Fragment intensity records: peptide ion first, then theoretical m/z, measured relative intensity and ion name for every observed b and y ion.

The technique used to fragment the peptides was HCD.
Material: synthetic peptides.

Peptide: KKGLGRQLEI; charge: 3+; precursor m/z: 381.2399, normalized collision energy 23
129.102 6 b2^2
132.102 22 y1
257.197 1 b2
384.746 4 b7^2
441.288 28 b8^2
505.809 100 b9^2

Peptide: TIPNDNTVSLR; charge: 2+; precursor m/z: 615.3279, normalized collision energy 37
175.119 29 y1
215.139 9 b2
288.203 13 y2
375.235 28 y3
474.303 22 y4
508.262 29 y9^2
575.351 21 y5
689.394 48 y6
804.421 47 y7
918.464 93 y8
1015.517 100 y9

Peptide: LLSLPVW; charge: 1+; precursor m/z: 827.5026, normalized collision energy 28
205.097 7 y1
227.175 11 b2
304.166 6 y2
314.207 14 b3
401.218 100 y3
514.302 6 y4

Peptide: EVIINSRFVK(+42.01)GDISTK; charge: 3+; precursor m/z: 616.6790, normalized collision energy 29
147.113 12 y1
229.118 23 b2
248.160 5 y2
335.193 9 y3
342.202 5 b3
448.277 12 y4
596.838 3 y10^2
620.325 12 y6
640.354 24 y11^2
697.375 100 y12^2
753.917 79 y13^2
790.430 10 y7
810.459 62 y14^2

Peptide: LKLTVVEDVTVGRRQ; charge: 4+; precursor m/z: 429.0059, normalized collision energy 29
147.076 1 y1
242.186 4 b2
258.654 1 y4^2
308.188 3 y5^2
355.270 1 b3
358.712 15 y6^2
408.246 34 y7^2
456.318 5 b4
465.759 52 y8^2
530.281 100 y9^2
533.977 1 y14^3
555.386 20 b5
579.815 33 y10^2
629.349 2 y11^2
654.455 3 b6
679.873 2 y12^2
736.415 1 y13^2

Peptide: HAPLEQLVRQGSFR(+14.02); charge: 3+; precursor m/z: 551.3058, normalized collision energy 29
209.103 26 b2
552.817 2 y9^2
617.339 1 y10^2
673.881 2 y11^2
722.407 100 y12^2
757.926 15 y13^2